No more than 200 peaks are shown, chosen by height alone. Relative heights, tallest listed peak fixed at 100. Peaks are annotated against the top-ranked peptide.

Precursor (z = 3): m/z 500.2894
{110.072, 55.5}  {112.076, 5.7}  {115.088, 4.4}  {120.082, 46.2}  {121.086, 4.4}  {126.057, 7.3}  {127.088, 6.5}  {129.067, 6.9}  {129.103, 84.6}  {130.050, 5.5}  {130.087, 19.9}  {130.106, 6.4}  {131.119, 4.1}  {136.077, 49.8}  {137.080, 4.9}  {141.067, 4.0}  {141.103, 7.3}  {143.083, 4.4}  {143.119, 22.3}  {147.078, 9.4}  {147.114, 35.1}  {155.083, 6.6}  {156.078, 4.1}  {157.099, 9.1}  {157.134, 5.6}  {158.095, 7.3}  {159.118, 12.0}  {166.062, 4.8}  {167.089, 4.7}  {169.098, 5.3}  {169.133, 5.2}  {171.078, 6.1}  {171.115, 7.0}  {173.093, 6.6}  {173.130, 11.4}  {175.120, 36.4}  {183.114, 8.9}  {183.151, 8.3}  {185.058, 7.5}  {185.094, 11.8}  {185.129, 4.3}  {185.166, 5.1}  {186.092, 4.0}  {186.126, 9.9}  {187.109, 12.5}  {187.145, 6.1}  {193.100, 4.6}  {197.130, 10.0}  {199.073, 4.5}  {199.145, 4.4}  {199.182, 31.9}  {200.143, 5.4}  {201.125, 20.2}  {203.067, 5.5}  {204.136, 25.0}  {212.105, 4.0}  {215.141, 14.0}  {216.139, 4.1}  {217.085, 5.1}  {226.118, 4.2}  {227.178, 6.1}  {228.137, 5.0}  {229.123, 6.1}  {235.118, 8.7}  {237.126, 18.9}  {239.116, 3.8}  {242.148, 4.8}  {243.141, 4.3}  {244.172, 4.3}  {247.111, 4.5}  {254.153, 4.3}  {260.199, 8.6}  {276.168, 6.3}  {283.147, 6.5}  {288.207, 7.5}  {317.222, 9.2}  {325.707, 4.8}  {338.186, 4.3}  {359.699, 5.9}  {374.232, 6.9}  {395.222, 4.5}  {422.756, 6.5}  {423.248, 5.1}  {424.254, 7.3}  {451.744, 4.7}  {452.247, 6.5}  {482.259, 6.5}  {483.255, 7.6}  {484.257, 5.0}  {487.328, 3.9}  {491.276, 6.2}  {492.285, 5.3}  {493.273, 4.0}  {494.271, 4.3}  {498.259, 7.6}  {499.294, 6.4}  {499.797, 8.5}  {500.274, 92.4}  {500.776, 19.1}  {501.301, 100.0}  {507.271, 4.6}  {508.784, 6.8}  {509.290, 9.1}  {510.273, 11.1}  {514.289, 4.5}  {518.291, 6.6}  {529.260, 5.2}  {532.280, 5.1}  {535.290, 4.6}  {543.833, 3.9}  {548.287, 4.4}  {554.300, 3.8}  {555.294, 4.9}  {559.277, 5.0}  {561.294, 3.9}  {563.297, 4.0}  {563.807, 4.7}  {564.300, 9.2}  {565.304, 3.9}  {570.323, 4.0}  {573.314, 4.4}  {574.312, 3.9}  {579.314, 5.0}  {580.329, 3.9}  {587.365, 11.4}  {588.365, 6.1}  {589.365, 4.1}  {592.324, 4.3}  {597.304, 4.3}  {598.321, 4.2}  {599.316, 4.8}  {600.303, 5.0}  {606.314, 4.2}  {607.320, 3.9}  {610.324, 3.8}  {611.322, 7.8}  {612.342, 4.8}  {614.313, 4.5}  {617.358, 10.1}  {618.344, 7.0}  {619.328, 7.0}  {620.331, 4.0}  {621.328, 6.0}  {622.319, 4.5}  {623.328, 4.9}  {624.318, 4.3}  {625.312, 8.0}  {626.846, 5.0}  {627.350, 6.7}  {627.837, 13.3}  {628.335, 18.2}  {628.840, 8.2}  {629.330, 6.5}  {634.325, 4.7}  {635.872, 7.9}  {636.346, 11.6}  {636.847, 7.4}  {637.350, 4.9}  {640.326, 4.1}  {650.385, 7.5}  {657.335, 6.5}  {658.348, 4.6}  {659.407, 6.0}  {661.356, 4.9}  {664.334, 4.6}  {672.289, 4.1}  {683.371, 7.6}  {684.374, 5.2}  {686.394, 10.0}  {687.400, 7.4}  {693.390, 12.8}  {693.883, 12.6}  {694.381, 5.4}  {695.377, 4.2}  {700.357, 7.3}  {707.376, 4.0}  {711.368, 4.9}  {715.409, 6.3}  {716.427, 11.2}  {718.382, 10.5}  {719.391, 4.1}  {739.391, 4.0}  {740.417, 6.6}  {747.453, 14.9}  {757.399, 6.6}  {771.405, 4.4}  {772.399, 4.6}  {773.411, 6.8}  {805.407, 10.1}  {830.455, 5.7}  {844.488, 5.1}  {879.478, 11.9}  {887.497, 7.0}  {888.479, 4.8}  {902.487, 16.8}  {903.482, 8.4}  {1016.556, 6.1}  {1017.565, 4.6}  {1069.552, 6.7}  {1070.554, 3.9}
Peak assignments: 147.114 y1 +K | 204.136 y2 +G | 317.222 y3 +I | 487.328 y5 +GL | 659.407 y7 +AT | 1016.556 y10 +HGY | 508.784 y10++ | 693.390 y13++ +LQQ | 227.178 b2 +IL | 1069.552 b10 | 129.103 y1-H2O | 130.087 y1-NH3 | 186.126 y2-H2O | 187.109 y2-NH3 | 563.807 y11-H2O++ | 564.300 y11-NH3++ | 627.837 y12-H2O++ | 628.335 y12-NH3++ | 498.259 b9-NH3++ | 199.182 a2 | 507.271 int. LQQH | 110.072 H immonium | 136.077 Y immonium | 130.106 y1-H2O 13C | 137.080 Y immonium 13C | 628.840 y12-NH3++ 13C | 1017.565 y10 13C | 1070.554 b10 13C
Candidate: ILQQHGYATGLIGK
Match confidence: 99%
Modified residues: none
Calculated mass: 1497.8304 Da
Precursor mass error: +10.7 ppm
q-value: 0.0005
From protein: Arylsulfatase D (ARSD, P51689)
Protein positions: 135-148
Taxon: Homo sapiens
Neutral mass: 1497.846 Da
Order not shown by the fragments: H5-Y7, A8-T9

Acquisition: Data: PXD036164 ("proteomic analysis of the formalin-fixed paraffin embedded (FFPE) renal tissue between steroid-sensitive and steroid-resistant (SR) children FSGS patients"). This one is from Homo sapiens. The sample: material: kidney biopsy, formalin-fixed paraffin-embedded; clinical group: focal segmental glomerulosclerosis (children). Enzymatic digestion was performed using trypsin. Tandem mass spectra were obtained on Q Exactive HF by means of HCD fragmentation.